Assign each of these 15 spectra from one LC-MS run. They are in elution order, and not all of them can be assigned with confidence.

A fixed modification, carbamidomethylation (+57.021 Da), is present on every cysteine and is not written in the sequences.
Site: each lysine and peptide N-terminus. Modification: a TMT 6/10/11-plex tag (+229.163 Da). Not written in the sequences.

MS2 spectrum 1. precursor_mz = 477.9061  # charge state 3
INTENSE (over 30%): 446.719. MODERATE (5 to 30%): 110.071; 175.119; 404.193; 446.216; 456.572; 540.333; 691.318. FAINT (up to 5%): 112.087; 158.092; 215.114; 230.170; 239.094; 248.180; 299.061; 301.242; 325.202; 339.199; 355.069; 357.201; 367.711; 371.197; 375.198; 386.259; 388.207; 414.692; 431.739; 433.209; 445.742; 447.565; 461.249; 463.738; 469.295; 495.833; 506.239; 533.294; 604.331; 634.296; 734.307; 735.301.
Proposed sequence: VGM(ox)AHGQMAER
Chance of being right: 99%
Fragment annotation: imm. H at 110.07, imm. R-NH3 at 112.09, y1-NH3 at 158.09, y1 at 175.12, intact tag at 230.17, a1 at 301.24, b5^2 at 371.20, y3 at 375.20, b2 at 386.26, y7^2 at 414.69, parent-CH4SO^3 at 456.57, b7^2 at 463.74, b3-CH4SO at 469.30, y4 at 506.24, b3 at 533.29, b4-CH4SO at 540.33, b4 at 604.33, y5 at 634.30, y6 at 691.32

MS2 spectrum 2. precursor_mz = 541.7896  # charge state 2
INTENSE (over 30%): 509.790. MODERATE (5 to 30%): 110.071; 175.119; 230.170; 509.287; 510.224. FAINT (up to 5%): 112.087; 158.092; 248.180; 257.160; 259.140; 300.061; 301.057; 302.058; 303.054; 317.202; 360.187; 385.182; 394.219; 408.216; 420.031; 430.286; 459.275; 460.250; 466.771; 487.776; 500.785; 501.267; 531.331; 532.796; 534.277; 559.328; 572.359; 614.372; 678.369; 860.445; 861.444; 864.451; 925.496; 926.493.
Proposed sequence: SLEM(ox)TTR
Chance of being right: 90%
Fragment annotation: imm. R-NH3 at 112.09, y1-NH3 at 158.09, y1 at 175.12, intact tag at 230.17, y2-NH3 at 259.14, b1 at 317.20, y3-NH3 at 360.19, b2 at 430.29, y4-CH4SO at 460.25, parent-CH4SO^2 at 509.79, a3 at 531.33, b3 at 559.33

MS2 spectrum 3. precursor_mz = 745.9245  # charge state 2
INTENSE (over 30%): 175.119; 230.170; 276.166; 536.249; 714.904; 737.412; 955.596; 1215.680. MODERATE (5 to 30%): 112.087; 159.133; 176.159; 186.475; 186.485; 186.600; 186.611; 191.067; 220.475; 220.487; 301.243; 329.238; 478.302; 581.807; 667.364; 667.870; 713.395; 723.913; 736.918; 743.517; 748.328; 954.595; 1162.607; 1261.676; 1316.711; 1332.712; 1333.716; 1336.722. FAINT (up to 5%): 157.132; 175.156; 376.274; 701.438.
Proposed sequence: VGKPDMETR
Chance of being right: 98%
Fragment annotation: imm. R-NH3 at 112.09, y1 at 175.12, intact tag at 230.17, y2 at 276.17, a1 at 301.24, b1 at 329.24, b5^2 at 478.30, y4 at 536.25, y8^2 at 581.81, parent-H2O^2 at 736.92, parent-NH3^2 at 737.41, b3 at 743.52, y6 at 748.33, b5 at 955.60, y8 at 1162.61, b7 at 1215.68

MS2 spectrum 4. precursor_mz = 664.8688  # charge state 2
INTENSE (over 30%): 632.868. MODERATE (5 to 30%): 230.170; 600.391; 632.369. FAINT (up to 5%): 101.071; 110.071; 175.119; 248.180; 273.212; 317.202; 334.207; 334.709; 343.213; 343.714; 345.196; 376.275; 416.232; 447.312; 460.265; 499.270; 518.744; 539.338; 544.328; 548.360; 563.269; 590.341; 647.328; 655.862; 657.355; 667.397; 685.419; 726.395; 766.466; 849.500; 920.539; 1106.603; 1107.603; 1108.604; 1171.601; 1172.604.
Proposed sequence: DAM(ox)VQYK
Chance of being right: 90%
Fragment annotation: imm. Q at 101.07, intact tag at 230.17, a1 at 317.20, b1 at 345.20, y1 at 376.28, b2 at 416.23, b3-CH4SO at 499.27, y2 at 539.34, b3 at 563.27, parent-CH4SO^2 at 632.87, parent-H2O^2 at 655.86, y3 at 667.40, b5-CH4SO at 726.40, y4 at 766.47, y5-CH4SO at 849.50, y6-CH4SO at 920.54

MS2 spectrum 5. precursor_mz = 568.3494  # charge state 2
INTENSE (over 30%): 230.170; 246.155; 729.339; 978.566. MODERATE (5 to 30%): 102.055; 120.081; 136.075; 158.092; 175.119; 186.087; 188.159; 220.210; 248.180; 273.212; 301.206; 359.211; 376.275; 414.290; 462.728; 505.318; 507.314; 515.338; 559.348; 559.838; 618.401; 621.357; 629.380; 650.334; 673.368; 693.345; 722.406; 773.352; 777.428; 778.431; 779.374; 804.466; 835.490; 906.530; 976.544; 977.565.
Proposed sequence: AM(ox)AALGK
Chance of being right: 85%
Next best: other 15%
Fragment annotation: intact tag at 230.17, a1 at 273.21, b1 at 301.21, y1 at 376.28, parent-H2O^2 at 559.35, parent-NH3^2 at 559.84, y6 at 835.49

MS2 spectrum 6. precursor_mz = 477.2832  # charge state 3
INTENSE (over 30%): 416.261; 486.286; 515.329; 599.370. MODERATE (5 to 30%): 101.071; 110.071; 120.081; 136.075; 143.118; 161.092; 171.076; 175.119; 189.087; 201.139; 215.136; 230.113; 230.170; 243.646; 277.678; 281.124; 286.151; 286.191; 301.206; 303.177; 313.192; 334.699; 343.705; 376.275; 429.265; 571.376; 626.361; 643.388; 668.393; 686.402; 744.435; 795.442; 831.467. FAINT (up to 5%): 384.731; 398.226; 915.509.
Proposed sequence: AQGISTQVLQR
Chance of being right: 99%
Fragment annotation: imm. Q at 101.07, int. ST-CO at 161.09, int. ST-H2O at 171.08, y1 at 175.12, int. ST at 189.09, int. TQ at 230.11, intact tag at 230.17, y2-NH3 at 286.15, b1 at 301.21, y2 at 303.18, y3 at 416.26, b2 at 429.27, b3 at 486.29, y4 at 515.33, a4 at 571.38, b4 at 599.37, y5-NH3 at 626.36, y5 at 643.39, b5-H2O at 668.39, b5 at 686.40, y6 at 744.44, y7 at 831.47, b7 at 915.51

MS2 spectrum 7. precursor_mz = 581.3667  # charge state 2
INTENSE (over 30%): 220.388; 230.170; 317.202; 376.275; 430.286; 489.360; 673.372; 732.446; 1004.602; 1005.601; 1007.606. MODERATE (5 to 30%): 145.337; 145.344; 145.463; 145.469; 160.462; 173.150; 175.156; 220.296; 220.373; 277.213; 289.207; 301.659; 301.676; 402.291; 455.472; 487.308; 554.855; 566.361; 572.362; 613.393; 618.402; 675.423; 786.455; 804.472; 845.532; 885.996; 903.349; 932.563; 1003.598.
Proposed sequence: SLGGEIK
Chance of being right: 99%
Fragment annotation: intact tag at 230.17, a1 at 289.21, b1 at 317.20, y1 at 376.28, a2 at 402.29, b2 at 430.29, b3 at 487.31, y2 at 489.36, parent-H2O^2 at 572.36, y3 at 618.40, b5 at 673.37, y4 at 675.42, y5 at 732.45, b6 at 786.46, y6 at 845.53

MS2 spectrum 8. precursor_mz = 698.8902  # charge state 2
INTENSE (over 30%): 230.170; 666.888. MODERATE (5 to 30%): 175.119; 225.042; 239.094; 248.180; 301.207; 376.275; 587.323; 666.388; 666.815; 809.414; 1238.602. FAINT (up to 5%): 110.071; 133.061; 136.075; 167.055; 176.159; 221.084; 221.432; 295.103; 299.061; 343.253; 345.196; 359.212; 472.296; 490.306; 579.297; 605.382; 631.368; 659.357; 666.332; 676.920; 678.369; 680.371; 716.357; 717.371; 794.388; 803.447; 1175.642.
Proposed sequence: AMNM(ox)VASAK
Chance of being right: 60%
Next best: AM(ox)NMVASAK 30%
The fragments leave the site open.
Fragment annotation, assuming the first: intact tag at 230.17, b1 at 301.21, y1 at 376.28, y4 at 605.38, parent-CH4SO^2 at 666.89

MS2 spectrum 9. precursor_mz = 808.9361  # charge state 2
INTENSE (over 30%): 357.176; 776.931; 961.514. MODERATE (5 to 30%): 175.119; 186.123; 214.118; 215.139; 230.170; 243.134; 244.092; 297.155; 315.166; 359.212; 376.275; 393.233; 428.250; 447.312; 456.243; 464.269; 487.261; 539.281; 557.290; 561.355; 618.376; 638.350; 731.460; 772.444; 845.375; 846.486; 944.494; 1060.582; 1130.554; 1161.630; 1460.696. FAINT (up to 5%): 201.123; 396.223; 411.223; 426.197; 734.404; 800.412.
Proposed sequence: YAANCM(ox)LATK
Chance of being right: 90%
Fragment annotation: intact tag at 230.17, y1 at 376.28, b1 at 393.23, y5-NH3^2 at 396.22, b2 at 464.27, parent-CH4SO^2 at 776.93, parent-NH3^2 at 800.41

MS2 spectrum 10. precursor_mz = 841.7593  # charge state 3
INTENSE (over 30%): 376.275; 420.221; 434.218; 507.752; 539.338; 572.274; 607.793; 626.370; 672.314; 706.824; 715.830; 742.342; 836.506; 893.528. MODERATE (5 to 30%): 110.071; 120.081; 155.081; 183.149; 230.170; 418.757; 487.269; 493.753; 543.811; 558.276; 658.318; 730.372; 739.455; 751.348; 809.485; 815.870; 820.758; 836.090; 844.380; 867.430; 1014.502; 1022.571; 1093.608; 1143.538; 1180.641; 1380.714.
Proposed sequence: QEGWHFEAESAEGPLSYK
Chance of being right: 99%
Fragment annotation: imm. H at 110.07, imm. F at 120.08, int. GP at 155.08, intact tag at 230.17, y1 at 376.28, y5^2 at 418.76, b5^2 at 434.22, b2 at 487.27, b6^2 at 507.75, y2 at 539.34, b7^2 at 572.27, b8^2 at 607.79, y3 at 626.37, b9^2 at 672.31, b10-H2O^2 at 706.82, b10^2 at 715.83, b4 at 730.37, y4 at 739.46, b11-H2O^2 at 742.34, b11^2 at 751.35, b12^2 at 815.87, y5 at 836.51, b13^2 at 844.38, b5 at 867.43, y6 at 893.53, b6 at 1014.50, y7 at 1022.57, y8 at 1093.61, b7 at 1143.54, y9 at 1180.64, y11 at 1380.71

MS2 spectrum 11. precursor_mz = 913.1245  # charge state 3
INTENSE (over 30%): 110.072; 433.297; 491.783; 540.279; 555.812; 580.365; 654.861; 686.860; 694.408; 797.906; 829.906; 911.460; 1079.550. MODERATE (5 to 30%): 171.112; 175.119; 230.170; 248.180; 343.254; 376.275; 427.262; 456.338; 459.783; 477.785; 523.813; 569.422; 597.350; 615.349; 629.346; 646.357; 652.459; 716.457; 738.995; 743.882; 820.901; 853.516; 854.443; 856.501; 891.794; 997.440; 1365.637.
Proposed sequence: LILM(ox)HEQFDGGGDPAGCNFGK
Chance of being right: 99%
Fragment annotation: imm. H at 110.07, intact tag at 230.17, b1 at 343.25, y1 at 376.28, b5^2 at 427.26, y2 at 433.30, b2 at 456.34, b6^2 at 491.78, y8^2 at 540.28, b7^2 at 555.81, b3 at 569.42, y3 at 580.37, b8^2 at 629.35, b4-CH4SO at 652.46, b9^2 at 686.86, y4 at 694.41, b4 at 716.46, b11^2 at 743.88, b13-H2O^2 at 820.90, b13^2 at 829.91, b5 at 853.52, y5 at 854.44, parent-CH4SO^3 at 891.79, y6 at 911.46, y8 at 1079.55, y12 at 1365.64

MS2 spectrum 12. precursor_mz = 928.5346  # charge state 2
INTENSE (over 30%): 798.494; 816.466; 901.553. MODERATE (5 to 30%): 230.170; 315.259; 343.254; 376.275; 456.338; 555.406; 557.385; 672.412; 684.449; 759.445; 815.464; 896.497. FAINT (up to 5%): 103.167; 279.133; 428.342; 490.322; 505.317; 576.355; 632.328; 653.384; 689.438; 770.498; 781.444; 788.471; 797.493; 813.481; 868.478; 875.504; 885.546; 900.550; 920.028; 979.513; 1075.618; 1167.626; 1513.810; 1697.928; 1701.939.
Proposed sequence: IFYQSLGELAEK
Chance of being right: 99%
Fragment annotation: intact tag at 230.17, a1 at 315.26, b1 at 343.25, y1 at 376.28, b2 at 490.32, y2 at 505.32, y3 at 576.36, b3 at 653.38, y4-NH3 at 672.41, y4 at 689.44, b4 at 781.44, b5 at 868.48, y6 at 875.50, y8 at 1075.62, b8 at 1167.63, y11 at 1513.81

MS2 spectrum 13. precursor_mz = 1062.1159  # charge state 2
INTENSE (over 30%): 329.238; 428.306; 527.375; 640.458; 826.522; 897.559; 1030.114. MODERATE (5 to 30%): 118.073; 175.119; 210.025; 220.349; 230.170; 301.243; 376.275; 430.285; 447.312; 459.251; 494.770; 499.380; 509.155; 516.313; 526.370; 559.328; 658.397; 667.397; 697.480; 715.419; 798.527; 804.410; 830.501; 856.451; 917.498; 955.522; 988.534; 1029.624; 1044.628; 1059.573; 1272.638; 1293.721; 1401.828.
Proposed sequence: SIEVGPLATM(ox)LVGYAK
Chance of being right: 90%
Fragment annotation: intact tag at 230.17, y1 at 376.28, b2 at 430.29, y2 at 447.31, b3 at 559.33, b4 at 658.40, y4 at 667.40, b5 at 715.42, parent-CH4SO^2 at 1030.11, y12-CH4SO at 1401.83

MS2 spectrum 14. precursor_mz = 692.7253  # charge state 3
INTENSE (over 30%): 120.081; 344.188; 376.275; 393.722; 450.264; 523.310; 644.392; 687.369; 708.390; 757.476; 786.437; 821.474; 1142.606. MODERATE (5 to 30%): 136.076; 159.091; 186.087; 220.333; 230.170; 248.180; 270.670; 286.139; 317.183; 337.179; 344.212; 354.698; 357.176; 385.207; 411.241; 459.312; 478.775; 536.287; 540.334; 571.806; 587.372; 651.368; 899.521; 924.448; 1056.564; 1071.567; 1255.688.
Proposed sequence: NPVM(ox)VLGDAILGQM(ox)K
Chance of being right: 99%
Fragment annotation: int. GQ at 186.09, intact tag at 230.17, int. LGD at 286.14, b1 at 344.21, y4^2 at 354.70, int. LGDA at 357.18, y1 at 376.28, int. VLGD at 385.21, y5^2 at 411.24, y2-CH4SO at 459.31, y2 at 523.31, b3 at 540.33, y3-CH4SO at 587.37, y4-CH4SO at 644.39, y3 at 651.37, b4 at 687.37, y4 at 708.39, y5-CH4SO at 757.48, b5 at 786.44, y5 at 821.47, b6 at 899.52, b8 at 1071.57, b9 at 1142.61, b10 at 1255.69

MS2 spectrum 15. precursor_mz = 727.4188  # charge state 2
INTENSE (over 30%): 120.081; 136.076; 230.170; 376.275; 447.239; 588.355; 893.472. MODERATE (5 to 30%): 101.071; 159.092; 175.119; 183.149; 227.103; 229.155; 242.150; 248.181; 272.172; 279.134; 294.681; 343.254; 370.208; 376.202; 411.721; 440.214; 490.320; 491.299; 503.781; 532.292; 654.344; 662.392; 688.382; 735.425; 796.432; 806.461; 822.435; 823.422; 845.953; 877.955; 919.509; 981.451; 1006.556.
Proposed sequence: WVGMFLDK
Chance of being right: 90%
Fragment annotation: imm. F at 120.08, imm. W at 159.09, intact tag at 230.17, y1 at 376.28, y2 at 491.30

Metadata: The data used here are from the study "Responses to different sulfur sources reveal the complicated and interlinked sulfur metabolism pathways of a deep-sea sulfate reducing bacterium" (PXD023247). The sample was taken from Oceanidesulfovibrio marinus. Experimental condition: run type: fraction series; strain: CS1; material: cells. Digestion was done with trypsin. MS/MS on Q Exactive Plus, fragmentation by HCD.